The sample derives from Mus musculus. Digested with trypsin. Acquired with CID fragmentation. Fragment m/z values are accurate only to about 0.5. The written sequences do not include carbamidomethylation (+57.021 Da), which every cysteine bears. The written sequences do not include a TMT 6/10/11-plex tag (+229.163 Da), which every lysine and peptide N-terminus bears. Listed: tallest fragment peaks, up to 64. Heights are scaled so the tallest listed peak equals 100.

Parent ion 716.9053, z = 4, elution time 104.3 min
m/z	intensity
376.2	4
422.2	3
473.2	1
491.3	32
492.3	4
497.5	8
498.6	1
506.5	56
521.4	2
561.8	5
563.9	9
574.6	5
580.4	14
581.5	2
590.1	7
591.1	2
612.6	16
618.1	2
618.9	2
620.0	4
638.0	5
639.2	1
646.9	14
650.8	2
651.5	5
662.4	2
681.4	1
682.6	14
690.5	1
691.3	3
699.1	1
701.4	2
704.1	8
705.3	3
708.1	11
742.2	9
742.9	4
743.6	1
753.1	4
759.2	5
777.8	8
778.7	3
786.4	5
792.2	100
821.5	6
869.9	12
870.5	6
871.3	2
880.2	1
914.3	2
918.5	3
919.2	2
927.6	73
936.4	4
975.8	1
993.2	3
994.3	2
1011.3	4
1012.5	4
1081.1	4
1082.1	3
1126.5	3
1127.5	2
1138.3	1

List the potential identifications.
#1 YNIPYIETSAKDPPLNVDK: 99%

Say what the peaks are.
376.2,y1+
491.3,y2+
492.3,y2+ isotope
506.5,y7++
563.9,y8++
590.1,y3+
591.1,y3+ isotope
646.9,b9-H2O++
682.6,b10-H2O++ or b10-NH3++
691.3,b10++
704.1,y4+
705.3,y4+ isotope
742.2,y9++
777.8,y10++
821.5,y11++
869.9,b11++
914.3,y6+
927.6,b12++
936.4,y13++
1011.3,y7+
1081.1,b15++
1126.5,y8+
1127.5,y8+ isotope

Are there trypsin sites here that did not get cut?
1 in total, after K11.

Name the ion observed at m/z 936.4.
Peak m/z 936.4 -> y13++: the last 13 residues (ETSAKDPPLNVDK), charge 2+.

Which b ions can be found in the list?
b10, b11, b12 and b15.

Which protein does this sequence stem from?
Ras-related protein M-Ras (Mras, O08989), residues 148 to 166.